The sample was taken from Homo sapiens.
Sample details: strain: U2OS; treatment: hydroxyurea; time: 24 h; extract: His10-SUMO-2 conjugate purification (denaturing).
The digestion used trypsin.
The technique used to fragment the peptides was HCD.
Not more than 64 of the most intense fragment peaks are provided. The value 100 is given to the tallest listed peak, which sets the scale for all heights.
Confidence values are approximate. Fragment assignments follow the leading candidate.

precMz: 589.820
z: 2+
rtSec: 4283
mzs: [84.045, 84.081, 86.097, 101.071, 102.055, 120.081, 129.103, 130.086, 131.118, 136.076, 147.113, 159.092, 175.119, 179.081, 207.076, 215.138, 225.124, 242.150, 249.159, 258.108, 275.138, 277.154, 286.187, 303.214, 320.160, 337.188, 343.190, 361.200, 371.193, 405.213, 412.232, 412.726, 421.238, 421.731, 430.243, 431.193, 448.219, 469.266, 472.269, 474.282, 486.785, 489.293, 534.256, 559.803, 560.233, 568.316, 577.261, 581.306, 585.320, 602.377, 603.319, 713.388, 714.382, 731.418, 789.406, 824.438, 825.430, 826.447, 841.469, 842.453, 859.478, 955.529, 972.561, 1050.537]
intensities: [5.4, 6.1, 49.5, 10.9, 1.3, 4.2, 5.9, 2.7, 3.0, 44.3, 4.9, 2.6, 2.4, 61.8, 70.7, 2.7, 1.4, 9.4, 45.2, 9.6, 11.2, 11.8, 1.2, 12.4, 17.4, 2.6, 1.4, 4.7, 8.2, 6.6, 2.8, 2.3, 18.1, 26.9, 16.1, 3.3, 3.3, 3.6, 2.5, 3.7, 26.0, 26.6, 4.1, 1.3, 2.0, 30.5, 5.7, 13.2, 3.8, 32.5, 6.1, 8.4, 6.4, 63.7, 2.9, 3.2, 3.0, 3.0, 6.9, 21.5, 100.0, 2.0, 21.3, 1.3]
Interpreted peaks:
imm(E-H2O): 84.045
imm(K-NH3): 84.081
imm(L/I): 86.097
imm(Q): 101.071
imm(E): 102.055
y1-H2O: 129.103
y1-NH3: 130.086
imm(Y): 136.076
y1: 147.113
imm(W): 159.092
a1: 179.081
b1: 207.076
int IQ: 242.150
int QE: 258.108
y2-NH3: 286.187
y2: 303.214
b2: 320.160
int WR: 343.190
int IQE: 371.193
y6-H2O++: 421.238
y6-NH3++: 421.731
y6++: 430.243
b3-NH3: 431.193
b3: 448.219
y3-NH3: 472.269
y7++: 486.785
y3: 489.293
b4-NH3: 560.233
b4: 577.261
precursor-NH3++: 581.306
y4: 602.377
y5: 731.418
y6-H2O: 841.469
y6-NH3: 842.453
y6: 859.478
y7-NH3: 955.529
y7: 972.561
Rank 1: (+43.01)-YIQELWRK, very strong
Modifications: carbamylation on the N-terminus
Elemental formula: C55H83N15O14
Calculated mass: 1177.6244 Da
Intensity explained: 80%
Bonds covered: 7 of 7
Organism: Homo sapiens
Observed mass: 1177.625 Da
Residues the ladder does not order: none